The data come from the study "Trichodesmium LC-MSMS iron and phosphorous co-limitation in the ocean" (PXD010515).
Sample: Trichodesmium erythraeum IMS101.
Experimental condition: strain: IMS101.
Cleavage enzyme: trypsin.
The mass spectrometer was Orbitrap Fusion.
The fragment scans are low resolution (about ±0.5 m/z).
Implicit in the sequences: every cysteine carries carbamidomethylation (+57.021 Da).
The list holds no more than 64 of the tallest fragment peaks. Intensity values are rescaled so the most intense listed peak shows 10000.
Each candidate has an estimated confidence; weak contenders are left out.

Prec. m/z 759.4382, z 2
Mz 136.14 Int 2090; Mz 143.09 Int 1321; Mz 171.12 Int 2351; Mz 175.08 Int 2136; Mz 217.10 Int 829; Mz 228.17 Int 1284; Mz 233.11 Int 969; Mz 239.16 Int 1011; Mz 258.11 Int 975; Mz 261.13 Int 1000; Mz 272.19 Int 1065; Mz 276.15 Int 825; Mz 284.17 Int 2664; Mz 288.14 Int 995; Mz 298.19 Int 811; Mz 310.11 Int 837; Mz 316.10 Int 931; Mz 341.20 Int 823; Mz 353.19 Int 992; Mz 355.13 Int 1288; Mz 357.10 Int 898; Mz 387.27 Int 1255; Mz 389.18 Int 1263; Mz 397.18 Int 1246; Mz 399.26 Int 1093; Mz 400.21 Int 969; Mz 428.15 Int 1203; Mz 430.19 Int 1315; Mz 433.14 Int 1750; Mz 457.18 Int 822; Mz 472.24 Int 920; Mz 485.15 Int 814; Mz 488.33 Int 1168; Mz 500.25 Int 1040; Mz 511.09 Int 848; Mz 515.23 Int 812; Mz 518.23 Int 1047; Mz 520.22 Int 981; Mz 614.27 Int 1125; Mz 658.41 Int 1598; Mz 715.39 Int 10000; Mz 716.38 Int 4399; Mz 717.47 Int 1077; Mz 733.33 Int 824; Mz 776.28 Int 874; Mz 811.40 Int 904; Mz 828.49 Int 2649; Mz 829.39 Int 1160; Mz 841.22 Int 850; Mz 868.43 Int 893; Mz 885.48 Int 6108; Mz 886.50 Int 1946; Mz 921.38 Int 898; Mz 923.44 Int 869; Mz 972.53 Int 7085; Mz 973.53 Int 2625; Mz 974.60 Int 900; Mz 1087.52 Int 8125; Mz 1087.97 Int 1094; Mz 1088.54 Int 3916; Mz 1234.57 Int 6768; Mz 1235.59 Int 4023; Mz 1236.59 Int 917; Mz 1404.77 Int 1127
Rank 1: IGIFDSGIGGLTVLR, almost certain
Modifications: none
Molecular formula: C69H116N18O20
Theoretical neutral mass: 1516.8613 Da
Precursor mass error: +0.3 ppm
Bonds covered: 13 of 14
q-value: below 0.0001
From protein: Glutamate racemase (murI, Q11A19)
Position in protein: 10-24
Species: Trichodesmium erythraeum
Observed mass: 1516.862 Da
Peak identities:
- 143.09: a2
- 171.12: b2
- 175.08: y1
- 284.17: b3
- 288.14: y2
- 387.27: y3
- 488.33: y4
- 518.23: a5
- 658.41: y6
- 715.39: y7
- 716.38: y7+i
- 828.49: y8
- 829.39: y8+i
- 885.48: y9
- 886.50: y9+i
- 972.53: y10
- 973.53: y10+i
- 1087.52: y11
- 1234.57: y12
- 1235.59: y12+i
- 1404.77: y14